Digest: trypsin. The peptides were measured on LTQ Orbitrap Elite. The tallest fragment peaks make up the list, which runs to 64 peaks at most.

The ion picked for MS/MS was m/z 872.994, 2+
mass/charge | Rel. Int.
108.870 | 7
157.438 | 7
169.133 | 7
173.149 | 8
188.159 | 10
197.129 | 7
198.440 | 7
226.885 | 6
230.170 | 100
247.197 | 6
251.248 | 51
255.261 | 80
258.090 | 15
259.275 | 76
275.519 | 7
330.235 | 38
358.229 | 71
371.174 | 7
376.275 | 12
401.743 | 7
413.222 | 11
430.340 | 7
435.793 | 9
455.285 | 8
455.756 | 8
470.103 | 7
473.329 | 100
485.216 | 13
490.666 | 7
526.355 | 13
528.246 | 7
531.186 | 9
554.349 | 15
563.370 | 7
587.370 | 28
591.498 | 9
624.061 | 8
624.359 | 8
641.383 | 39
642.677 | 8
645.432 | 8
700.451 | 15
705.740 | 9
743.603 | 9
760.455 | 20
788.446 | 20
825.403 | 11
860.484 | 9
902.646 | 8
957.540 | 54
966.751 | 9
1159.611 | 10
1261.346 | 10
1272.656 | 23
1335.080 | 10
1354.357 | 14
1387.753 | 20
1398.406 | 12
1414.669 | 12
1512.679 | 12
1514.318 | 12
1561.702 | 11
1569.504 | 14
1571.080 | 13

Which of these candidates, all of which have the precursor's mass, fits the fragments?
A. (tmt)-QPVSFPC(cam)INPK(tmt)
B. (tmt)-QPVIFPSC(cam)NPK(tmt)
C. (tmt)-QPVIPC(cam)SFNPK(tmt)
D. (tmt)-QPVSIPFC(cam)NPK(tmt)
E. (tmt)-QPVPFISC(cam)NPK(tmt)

A

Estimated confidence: near certain, 99%
Peak identities:
  230.170 whole tag
  330.235 a_1
  358.229 b_1
  371.174 internal PC(cam)I
  376.275 y_1
  455.285 b_2
  473.329 y_2
  485.216 internal PC(cam)IN
  526.355 a_3
  554.349 b_3
  587.370 y_3
  624.359 b_4-NH3
  641.383 b_4
  700.451 y_4
  760.455 a_5
  788.446 b_5
  860.484 y_5
  957.540 y_6
  1272.656 b_9
  1387.753 y_10